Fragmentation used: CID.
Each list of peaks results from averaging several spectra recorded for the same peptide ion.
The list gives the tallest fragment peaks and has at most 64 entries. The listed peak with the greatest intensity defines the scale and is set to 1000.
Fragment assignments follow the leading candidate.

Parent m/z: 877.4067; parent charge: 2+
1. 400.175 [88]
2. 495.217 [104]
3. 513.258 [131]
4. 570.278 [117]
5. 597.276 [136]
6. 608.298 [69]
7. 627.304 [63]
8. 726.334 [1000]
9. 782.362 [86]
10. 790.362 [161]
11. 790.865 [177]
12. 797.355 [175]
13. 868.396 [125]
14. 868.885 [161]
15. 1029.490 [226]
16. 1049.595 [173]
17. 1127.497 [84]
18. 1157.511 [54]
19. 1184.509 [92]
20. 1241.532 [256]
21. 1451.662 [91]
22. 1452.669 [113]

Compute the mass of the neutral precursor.
1752.799 Da, calculated as (m/z − 1.00728) × 2.

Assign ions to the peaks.
597.276 is y5; 726.334 is y6; 797.355 is y7; 1127.497 is y10; 1184.509 is y11; 1241.532 is y12; 1451.662 is y14; 790.362 is y15^2; 400.175 is b4; 513.258 is b5; 570.278 is b6; 627.304 is b7; 1157.511 is b12; 868.396 is parent-18^2; 868.885 is parent-17^2; 790.865 is y15^2 isotope; 1452.669 is y14 isotope

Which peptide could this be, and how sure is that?
SSQPIGGGC[Carbamidomethyl]LAESFTDK, almost certain, 99%

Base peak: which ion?
m/z 726.334 is assigned as y6, that is, the last 6 residues (ESFTDK), charge 1+.

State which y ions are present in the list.
y5, y6, y7, y10, y11, y12, y14 and y15.